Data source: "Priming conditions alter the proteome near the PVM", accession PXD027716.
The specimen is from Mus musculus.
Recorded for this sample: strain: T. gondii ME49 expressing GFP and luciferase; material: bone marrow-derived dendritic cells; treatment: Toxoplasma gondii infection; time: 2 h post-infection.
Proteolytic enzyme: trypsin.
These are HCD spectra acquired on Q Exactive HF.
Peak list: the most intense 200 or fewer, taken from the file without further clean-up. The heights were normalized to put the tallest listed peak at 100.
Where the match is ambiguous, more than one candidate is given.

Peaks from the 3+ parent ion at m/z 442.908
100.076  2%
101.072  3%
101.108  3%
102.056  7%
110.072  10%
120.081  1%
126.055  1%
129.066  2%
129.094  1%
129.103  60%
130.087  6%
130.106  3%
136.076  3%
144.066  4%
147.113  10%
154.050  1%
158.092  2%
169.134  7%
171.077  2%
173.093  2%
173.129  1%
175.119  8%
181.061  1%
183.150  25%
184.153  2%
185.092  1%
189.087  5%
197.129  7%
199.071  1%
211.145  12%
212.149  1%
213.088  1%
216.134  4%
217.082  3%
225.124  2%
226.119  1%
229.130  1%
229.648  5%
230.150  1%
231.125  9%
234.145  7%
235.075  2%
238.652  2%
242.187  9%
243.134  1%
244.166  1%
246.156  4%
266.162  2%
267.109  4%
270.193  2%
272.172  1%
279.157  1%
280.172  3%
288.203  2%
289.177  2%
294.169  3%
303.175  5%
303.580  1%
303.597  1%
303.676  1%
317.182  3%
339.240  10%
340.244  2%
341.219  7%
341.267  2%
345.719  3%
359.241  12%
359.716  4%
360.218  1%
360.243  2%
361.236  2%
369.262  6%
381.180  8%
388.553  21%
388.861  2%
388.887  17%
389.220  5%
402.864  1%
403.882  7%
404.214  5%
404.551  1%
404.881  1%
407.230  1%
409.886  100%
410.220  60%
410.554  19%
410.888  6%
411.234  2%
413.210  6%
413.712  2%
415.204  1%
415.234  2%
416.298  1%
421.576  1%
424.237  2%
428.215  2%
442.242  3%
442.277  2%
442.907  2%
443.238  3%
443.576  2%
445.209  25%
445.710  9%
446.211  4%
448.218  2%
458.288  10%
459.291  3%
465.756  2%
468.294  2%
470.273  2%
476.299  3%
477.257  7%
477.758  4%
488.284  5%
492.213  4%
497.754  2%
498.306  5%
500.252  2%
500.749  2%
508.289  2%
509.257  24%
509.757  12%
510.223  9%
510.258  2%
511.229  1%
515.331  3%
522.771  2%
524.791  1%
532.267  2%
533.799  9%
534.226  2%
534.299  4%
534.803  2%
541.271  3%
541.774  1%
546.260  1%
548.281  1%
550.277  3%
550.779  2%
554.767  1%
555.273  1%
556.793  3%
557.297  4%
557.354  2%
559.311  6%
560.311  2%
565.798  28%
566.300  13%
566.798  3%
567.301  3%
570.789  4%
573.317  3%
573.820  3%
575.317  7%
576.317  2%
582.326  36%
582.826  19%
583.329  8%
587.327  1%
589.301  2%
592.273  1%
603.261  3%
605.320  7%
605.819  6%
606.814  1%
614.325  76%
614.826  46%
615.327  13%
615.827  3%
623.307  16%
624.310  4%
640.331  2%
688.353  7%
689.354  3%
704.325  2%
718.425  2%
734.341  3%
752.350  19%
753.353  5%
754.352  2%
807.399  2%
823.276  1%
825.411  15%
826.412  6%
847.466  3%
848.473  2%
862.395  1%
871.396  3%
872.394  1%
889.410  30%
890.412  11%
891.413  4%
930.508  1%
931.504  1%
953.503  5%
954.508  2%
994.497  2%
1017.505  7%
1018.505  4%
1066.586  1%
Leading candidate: VPLKHELEM[+15.9949]SK (prob. 99%)
Modified residues: oxidation on M9
Explained intensity: 71%
Precursor neutral mass: 1325.702 Da
Order not shown by the fragments: none
Fragment matches: 101.108 (imm(K)); 102.056 (imm(E)); 110.072 (imm(H)); 129.103 (y1-18); 130.087 (y1-17); 130.106 (y1-18+i); 147.113 (y1); 169.134 (a2); 197.129 (b2); 211.145 (b4-17^2); 216.134 (y2-18); 234.145 (y2); 317.182 (y3-64); 339.240 (internal-PLK); 340.244 (internal-PLK+i); 381.180 (y3); 409.886 (y10^3); 410.220 (y10^3+i); 410.554 (y10^3+2i); 410.888 (y10^3+3i); 413.210 (y7-64^2); 413.712 (y7-64^2+i); 421.576 (parent-64^3); 442.907 (parent^3); 443.238 (parent^3+i); 443.576 (parent^3+2i); 445.209 (y7^2); 445.710 (y7^2+i); 446.211 (y7^2+2i); 476.299 (internal-PLKH); 477.257 (y8-64^2); 477.758 (y8-64^2+i); 492.213 (y4-18); 500.252 (y8-18^2); 508.289 (internal-LKHE); 509.257 (y8^2); 509.757 (y8^2+i); 510.223 (y4); 510.258 (y8^2+2i); 511.229 (y4+i); 533.799 (y9-64^2); 534.299 (y9-64^2+i); 534.803 (y9-64^2+2i); 556.793 (y9-18^2); 557.297 (y9-18^2+i); 557.354 (b5-18); 559.311 (y5-64); 560.311 (y5-64+i); 565.798 (y9^2); 566.300 (y9^2+i); 566.798 (y9^2+2i); 567.301 (y9^2+3i); 582.326 (y10-64^2); 582.826 (y10-64^2+i); 583.329 (y10-64^2+2i); 605.320 (y10-18^2); 605.819 (y10-18^2+i); 614.325 (y10^2); 614.826 (y10^2+i); 615.327 (y10^2+2i); 615.827 (y10^2+3i); 623.307 (y5); 624.310 (y5+i); 688.353 (y6-64); 689.354 (y6-64+i); 718.425 (internal-PLKHEL); 734.341 (y6-18); 752.350 (y6); 753.353 (y6+i); 754.352 (y6+2i); 825.411 (y7-64); 826.412 (y7-64+i); 871.396 (y7-18); 872.394 (y7-18+i); 889.410 (y7); 890.412 (y7+i); 891.413 (y7+2i); 953.503 (y8-64); 954.508 (y8-64+i); 1017.505 (y8); 1018.505 (y8+i); 1066.586 (y9-64)
Probably mixed in: RIVEQDTM[+15.9949]PPK [z=3] - 244.166 (y2); 270.193 (b2); 341.219 (y3); 369.262 (b3); 498.306 (b4); 589.301 (y5); 704.325 (y6)